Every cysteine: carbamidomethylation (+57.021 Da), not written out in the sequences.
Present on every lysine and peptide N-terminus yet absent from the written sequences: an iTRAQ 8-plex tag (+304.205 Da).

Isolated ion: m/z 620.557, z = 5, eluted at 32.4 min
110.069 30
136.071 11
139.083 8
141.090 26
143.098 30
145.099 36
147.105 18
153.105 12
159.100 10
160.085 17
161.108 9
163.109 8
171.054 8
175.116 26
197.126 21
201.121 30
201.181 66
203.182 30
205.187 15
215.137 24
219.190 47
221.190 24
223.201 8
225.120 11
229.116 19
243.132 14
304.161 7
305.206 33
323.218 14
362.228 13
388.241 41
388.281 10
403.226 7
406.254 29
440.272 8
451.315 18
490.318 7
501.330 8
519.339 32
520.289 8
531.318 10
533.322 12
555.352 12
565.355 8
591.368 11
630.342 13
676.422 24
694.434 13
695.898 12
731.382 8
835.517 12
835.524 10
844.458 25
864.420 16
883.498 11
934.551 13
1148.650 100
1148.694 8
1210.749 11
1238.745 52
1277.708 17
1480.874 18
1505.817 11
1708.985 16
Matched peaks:
175.116  y1
304.161  y2
403.226  y3
835.524  y4
1148.650  y7
1277.708  y8
695.898  y9 2+
1505.817  y10
406.254  b1
519.339  b2
555.352  b5 2+
1238.745  b6
676.422  b7 2+
1480.874  b8
1708.985  b10
630.342  y8-H2O 2+
501.330  b2-H2O
1210.749  a6
591.368  int TGK
Peptide: TLTGKEIEIDIEPTDKVER
Confidence: very high
Competing matches: none
Elemental formula: C115[13C]21H232N33[15N]3O44
Theoretical neutral mass: 3097.7639 Da
Share of listed intensity explained: 34%
Backbone bonds with an ion: 14 of 18
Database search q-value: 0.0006
Protein match: Ubiquitin-like protein NEDD8 (Nedd8, P29595)
Location: 7-25
Species: Mus musculus
Neutral mass: 3097.749 Da
Order not fixed by the main ion series: T3-K5, P13-D15

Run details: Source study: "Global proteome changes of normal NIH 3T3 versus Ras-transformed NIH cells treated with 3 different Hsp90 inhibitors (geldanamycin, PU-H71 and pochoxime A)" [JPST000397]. Species sampled: Mus musculus. Recorded for this sample: material: cultured fibroblast cells; time: 24 h treatment; medium: DMEM with 10% fetal bovine serum; mixed in run: normal NIH-3T3 and Ras-transformed NIH-3T3 cells treated with vehicle (DMSO), geldanamycin, PU-H71 or pochoxime A. The peptides come from proteins digested with trypsin. Recorded on TripleTOF 5600.